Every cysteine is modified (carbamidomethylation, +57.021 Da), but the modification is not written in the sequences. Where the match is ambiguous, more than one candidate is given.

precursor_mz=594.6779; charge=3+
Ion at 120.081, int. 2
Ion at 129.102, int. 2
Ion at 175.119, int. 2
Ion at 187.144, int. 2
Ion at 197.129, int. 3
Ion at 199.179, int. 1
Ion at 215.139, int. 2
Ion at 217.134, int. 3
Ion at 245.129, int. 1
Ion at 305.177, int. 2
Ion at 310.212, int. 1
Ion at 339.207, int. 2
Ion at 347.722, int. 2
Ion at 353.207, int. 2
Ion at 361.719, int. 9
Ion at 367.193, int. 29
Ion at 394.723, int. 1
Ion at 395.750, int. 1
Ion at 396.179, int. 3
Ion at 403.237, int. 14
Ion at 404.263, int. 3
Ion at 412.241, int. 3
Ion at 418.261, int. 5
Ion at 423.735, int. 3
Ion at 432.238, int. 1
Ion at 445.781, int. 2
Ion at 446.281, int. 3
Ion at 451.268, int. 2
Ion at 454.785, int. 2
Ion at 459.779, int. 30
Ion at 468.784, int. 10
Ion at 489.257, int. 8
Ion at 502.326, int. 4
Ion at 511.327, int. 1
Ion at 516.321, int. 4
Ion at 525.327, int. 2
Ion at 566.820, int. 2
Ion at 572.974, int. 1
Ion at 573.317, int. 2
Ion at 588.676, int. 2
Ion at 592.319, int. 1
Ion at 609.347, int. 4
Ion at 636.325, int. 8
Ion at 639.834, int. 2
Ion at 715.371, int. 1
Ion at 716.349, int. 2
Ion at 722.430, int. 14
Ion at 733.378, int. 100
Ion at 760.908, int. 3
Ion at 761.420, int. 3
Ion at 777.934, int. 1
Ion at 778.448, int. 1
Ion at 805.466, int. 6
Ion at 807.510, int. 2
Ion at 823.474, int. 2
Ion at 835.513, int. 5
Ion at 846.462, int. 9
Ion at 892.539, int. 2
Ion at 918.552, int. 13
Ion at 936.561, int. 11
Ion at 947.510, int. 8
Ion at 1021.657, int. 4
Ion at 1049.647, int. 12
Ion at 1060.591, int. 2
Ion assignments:
175.12,y1 +R
432.24,y3 +AW
489.26,y4 +G
245.13,y4²⁺
636.33,y5 +F
733.38,y6 +P
367.19,y6²⁺
846.46,y7 +L
423.74,y7²⁺
947.51,y8 +T
1060.59,y9 +L
722.43,b7
361.72,b7²⁺
835.51,b8 +L
418.26,b8²⁺
936.56,b9 +T
468.78,b9²⁺
1049.65,b10 +L
525.33,b10²⁺
716.35,y6-NH3
777.93,y14-NH3²⁺
353.21,b7-NH3²⁺
918.55,b9-H2O
459.78,b9-H2O²⁺
516.32,b10-H2O²⁺
1021.66,a10
588.68,precursor-H2O³⁺
187.14,internal LT-CO
197.13,internal LT-H2O
215.14,internal LT
609.35,internal PRGGLQ
120.08,F immonium
Assignment: LPRGGLQLTLPFGAWR 70% / LPRGGQLLTLPFGAWR 30%
These differ by one swap of neighbours.

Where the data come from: The sample: run type: standard. The spectra were recorded with HCD fragmentation. These are synthetic peptides, not a digest.